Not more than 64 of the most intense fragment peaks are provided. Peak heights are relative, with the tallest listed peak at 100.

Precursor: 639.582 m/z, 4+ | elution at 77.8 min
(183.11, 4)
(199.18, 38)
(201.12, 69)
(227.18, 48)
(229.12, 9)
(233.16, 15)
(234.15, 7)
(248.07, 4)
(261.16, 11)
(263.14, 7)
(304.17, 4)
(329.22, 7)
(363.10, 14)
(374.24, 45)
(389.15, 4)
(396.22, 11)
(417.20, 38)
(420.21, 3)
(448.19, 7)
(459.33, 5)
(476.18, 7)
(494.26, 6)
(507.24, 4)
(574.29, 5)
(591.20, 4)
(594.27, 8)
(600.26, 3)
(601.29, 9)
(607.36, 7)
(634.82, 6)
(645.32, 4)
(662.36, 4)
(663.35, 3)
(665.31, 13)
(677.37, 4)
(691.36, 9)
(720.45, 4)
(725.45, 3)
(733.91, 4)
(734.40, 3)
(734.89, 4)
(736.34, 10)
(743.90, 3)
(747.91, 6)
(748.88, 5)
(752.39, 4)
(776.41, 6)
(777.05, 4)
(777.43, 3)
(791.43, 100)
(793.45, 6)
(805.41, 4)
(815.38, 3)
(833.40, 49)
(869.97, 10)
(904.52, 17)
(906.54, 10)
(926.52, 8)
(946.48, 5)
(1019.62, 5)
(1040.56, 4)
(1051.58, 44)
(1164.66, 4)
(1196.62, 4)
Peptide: DIC[Carbamidomethyl]SDILSVLDKHLIPAASSGESK
ID confidence: almost certain, 99%
Alternative assignments: -
Modified residues: carbamidomethylation on C3; Chemical formula: C109H183N29O39S; Theoretical neutral mass: 2554.2949 Da; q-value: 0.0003; Organism: Psylliodes chrysocephalus; Neutral mass: 2554.299 Da
Labelled peaks: 234.15 (y2), 420.21 (y4), 507.24 (y5), 594.27 (y6), 665.31 (y7), 736.34 (y8), 833.40 (y9), 417.20 (y9 2+), 946.48 (y10), 1196.62 (y12), 869.97 (y17 2+), 926.52 (y18 2+), 1040.56 (y20 2+), 776.41 (y22 3+), 229.12 (b2), 389.15 (b3), 476.18 (b4), 591.20 (b5), 748.88 (b13 2+), 805.41 (b14 2+), 815.38 (y9-H2O), 201.12 (a2), 448.19 (a4), 363.10 (internal C[Carbamidomethyl]SD)

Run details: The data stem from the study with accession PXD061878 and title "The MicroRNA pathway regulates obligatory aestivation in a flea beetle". The sample was sourced from Psylliodes chrysocephalus. Sample conditions: material: whole body, adult females (pool of 4). Digestion of the proteins employed trypsin. The mass spectrometer used was Q Exactive, with HCD as the fragmentation method.